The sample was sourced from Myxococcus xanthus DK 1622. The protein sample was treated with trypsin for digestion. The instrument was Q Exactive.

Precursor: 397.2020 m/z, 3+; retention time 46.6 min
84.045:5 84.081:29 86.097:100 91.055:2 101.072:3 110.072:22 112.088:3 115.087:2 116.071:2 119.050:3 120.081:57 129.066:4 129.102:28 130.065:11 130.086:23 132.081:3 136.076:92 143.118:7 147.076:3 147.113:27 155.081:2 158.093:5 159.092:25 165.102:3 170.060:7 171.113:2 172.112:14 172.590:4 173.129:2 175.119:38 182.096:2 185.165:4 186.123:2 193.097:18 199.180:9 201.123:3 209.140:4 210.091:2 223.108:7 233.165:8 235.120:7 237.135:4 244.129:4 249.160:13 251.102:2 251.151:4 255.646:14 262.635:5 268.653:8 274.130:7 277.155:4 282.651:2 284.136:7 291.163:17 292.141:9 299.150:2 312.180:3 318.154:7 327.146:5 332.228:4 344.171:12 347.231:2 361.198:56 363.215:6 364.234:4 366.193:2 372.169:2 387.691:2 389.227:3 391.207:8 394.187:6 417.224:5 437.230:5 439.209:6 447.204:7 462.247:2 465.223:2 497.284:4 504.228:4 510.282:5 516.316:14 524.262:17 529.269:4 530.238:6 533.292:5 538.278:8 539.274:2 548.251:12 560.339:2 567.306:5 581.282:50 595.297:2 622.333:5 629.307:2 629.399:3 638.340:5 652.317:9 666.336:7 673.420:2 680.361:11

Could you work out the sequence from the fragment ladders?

Precursor m/z = 397.2020, charge = 3+, neutral mass = 1188.584 Da.

Starting from water plus a proton (19.018), the y series reads from the C-terminus:
y1 175.119: +156.101 = R
y2 361.198: +186.079 = W
y3 524.262: +163.064 = Y
y4 581.282: +57.020 = G
y5 652.317: +71.035 = A
From the final y ion to the whole peptide (MH+): 537.27 = a gap that this step does not resolve

The b ladder begins at 1.007 (a proton) and is read from the N-terminus:
b2 155.081: +154.074 = a mass that would fit G + P
b3 292.141: +137.060 = H
b4 391.207: +99.066 = V
b5 538.278: +147.071 = F
b? 666.336: +128.058 = a mass that would fit Q, or A + G
From the last b ion to the whole peptide (MH+, less water): 505.24 = a gap that this step does not resolve

Putting the steps together: <gap 154.074>HVFAGYWR. This is not a full sequence.

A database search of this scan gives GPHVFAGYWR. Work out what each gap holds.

GP accounts for the 154.074 gap (calc. 154.074).
The peptide's calculated mass is 1188.583 Da.

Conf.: high
Interpreted peaks:
- internal AG-CO, 101.072
- H immonium, 110.072
- R-NH3 immonium, 112.088
- F immonium, 120.081
- internal AG, 129.066
- Y immonium, 136.076
- b2, 155.081
- y1-NH3, 158.093
- W immonium, 159.092
- y2-NH3(2+), 172.590
- y1, 175.119
- internal HV-CO, 209.140
- internal PH, 235.120
- internal HV, 237.135
- y3(2+), 262.635
- b3-H2O, 274.130
- b3, 292.141
- y5-NH3(2+), 318.154
- y2-NH3, 344.171
- y2, 361.198
- a4, 363.215
- b4, 391.207
- a5, 510.282
- y3, 524.262
- b5, 538.278
- y4, 581.282
- prec(2+), 595.297
- a7, 638.340
- y5, 652.317
- b7, 666.336